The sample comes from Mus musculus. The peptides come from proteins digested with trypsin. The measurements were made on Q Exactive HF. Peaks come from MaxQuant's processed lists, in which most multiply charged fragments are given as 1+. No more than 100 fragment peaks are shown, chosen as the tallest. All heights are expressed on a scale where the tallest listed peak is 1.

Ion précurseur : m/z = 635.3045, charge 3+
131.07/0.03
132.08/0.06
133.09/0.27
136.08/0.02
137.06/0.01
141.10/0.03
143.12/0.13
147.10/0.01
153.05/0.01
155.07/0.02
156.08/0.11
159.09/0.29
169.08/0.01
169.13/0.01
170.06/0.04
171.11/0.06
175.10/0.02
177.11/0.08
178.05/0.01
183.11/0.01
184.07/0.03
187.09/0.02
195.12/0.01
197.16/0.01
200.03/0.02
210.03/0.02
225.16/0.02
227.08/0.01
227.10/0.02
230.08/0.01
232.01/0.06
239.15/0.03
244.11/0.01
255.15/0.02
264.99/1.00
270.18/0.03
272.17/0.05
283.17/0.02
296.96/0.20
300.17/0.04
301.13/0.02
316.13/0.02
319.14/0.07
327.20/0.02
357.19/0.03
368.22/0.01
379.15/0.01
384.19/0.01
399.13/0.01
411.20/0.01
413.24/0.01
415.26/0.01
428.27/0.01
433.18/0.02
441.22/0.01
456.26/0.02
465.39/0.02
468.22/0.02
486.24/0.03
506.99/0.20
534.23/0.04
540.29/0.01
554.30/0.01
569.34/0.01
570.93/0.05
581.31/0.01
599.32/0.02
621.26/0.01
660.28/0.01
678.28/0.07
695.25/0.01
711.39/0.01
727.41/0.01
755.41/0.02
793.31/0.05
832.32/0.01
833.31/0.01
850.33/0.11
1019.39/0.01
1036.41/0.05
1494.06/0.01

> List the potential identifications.
  GLEWLGVIWGDGSTNYH (confidence 99%)

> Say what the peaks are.
immonium Y at 136.08, a2 at 143.12, y1 at 156.08, immonium W at 159.09, b2 at 171.11, int. GDG at 230.08, int. LGV at 270.18, y2-18 at 301.13, y2 at 319.14, int. WLG at 357.19, y3 at 433.18, int. WLGV at 456.26, b4-18 at 468.22, b4 at 486.24, y4 at 534.23, b5-18 at 581.31, b5 at 599.32, y5 at 621.26, y6-18 at 660.28, y6 at 678.28, a7 at 727.41, b7 at 755.41, y7 at 793.31, y8-18 at 832.32, y8-17 at 833.31, y8 at 850.33, y9-17 at 1019.39, y9 at 1036.41